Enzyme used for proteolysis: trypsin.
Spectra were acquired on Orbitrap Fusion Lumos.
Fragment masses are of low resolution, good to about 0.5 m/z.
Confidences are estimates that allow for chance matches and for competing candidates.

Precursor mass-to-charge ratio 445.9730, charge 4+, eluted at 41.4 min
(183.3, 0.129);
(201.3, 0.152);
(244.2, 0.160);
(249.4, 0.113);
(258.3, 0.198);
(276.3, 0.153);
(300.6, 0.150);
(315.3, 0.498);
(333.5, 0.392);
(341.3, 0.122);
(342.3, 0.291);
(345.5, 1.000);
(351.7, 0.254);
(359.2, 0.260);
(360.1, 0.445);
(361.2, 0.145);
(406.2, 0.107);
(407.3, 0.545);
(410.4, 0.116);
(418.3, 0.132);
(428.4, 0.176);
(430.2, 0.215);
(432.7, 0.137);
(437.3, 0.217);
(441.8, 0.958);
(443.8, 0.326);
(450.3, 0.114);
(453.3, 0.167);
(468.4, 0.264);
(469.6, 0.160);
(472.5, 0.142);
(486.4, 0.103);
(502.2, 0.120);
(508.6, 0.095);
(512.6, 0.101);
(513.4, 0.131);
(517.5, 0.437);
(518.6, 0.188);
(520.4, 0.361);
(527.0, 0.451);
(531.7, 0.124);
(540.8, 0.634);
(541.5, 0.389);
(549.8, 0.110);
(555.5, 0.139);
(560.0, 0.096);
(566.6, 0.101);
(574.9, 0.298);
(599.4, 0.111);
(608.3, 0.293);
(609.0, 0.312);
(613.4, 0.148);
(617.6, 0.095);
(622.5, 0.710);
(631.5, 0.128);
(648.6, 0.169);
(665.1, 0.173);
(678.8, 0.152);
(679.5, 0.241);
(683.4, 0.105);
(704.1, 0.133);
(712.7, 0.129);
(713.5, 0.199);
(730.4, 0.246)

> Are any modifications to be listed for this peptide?
No, there is none to report.

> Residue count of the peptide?
The peptide has 14 residues.

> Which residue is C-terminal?
The residue is lysine (K).

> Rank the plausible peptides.
EVKEFDGRHYIMEK
P(correct): 99%

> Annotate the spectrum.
[(345.5, "y8+++"), (441.8, "precursor-H2O++++"), (407.3, "y3"), (517.5, "y8++"), (520.4, "y4"), (574.9, "y9++"), (648.6, "y10++"), (276.3, "y2"), (631.5, "b10++"), (549.8, "b9++"), (683.4, "y5"), (486.4, "b4")]

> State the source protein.
Succinyl-CoA:3-ketoacid-coenzyme A transferase (OXCT1, A0A6J0SSC6), residues 200 to 213.